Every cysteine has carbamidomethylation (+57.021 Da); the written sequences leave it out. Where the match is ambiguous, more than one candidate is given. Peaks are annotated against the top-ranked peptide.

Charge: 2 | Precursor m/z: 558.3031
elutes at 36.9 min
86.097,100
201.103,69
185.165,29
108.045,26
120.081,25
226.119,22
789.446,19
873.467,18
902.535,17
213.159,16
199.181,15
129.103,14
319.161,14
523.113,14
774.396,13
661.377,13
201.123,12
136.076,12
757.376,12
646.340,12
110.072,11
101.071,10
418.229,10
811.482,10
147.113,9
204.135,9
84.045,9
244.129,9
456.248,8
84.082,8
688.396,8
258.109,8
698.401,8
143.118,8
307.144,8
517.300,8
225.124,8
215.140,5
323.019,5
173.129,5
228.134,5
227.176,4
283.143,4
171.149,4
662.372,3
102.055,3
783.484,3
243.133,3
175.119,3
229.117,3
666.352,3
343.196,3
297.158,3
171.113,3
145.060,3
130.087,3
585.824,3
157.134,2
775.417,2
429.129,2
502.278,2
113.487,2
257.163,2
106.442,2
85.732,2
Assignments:
imm(E-18) 84.045
imm(K-17) 84.082
imm(Q) 101.071
imm(E) 102.055
y1-18 129.103
y1-17 130.087
y1 147.113
y2 204.135
a2 215.140
b2-18 225.124
b2 243.133
y3 319.161
y4 418.229
y5 517.300
y6 646.340
y7-17 757.376
y7 774.396
y8 873.467
Best hit: [Acetyl]-TVVQEVVDGK [high, 99%]
Precursor error: +4.2 ppm | Intensity explained: 24% | Source protein: Keratin, type I cytoskeletal 20 (KRT20, P35900) | Location: 402-411 | Neutral mass: 1114.592 Da | Residues the ladder does not order: T1-V2

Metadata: Source species: Homo sapiens. Experimental condition: run type: fraction series; strain: MHCC97H; material: cells; health: hepatocellular carcinoma; method: Q Exactive, data-dependent LC-MS/MS; fraction: fraction 20. Fragmentation = HCD.